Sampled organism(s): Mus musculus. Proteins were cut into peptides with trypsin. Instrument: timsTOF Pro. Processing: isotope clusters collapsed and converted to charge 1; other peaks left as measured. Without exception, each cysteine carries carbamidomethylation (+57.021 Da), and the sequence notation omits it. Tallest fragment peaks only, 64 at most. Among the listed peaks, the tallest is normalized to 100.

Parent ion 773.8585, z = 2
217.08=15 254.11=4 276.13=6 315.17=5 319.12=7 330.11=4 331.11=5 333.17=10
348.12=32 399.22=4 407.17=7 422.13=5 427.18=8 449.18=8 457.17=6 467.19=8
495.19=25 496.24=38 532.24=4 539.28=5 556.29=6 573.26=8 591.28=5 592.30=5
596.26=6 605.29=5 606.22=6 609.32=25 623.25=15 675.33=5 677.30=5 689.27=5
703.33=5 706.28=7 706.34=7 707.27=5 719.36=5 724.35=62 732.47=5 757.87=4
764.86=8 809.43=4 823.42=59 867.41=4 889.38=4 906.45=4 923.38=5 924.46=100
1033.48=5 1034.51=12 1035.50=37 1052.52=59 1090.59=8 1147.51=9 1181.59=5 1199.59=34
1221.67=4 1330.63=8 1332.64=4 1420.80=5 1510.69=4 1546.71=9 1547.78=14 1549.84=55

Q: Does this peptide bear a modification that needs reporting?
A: No modification to report.

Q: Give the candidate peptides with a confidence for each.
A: TDMFQTVDLYEGK - very strong

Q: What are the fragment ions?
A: 217.08 = b2+, 276.13 = internal FQ, 315.17 = y3-H2O+, 330.11 = b3-H2O+, 333.17 = y3+, 348.12 = b3+, 407.17 = internal MFQ, 495.19 = b4+, 496.24 = y4+, 592.30 = y5-NH3+, 606.22 = b5-NH3+, 609.32 = y5+, 623.25 = b5+, 706.28 = b6-H2O+, 706.34 = y6-H2O+, 707.27 = b6-NH3+, 724.35 = y6+, 823.42 = y7+, 906.45 = y8-H2O+, 924.46 = y8+, 1034.51 = y9-H2O+, 1035.50 = y9-NH3+, 1052.52 = y9+, 1181.59 = y10-H2O+, 1199.59 = y10+, 1330.63 = y11+, 1546.71 = precursor+

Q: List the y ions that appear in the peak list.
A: y3, y4, y5, y6, y7, y8, y9, y10 and y11.

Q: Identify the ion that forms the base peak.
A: It is y8+ at m/z 924.46: the last 8 residues (TVDLYEGK), charge 1+.

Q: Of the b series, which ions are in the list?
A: b2, b3, b4 and b5.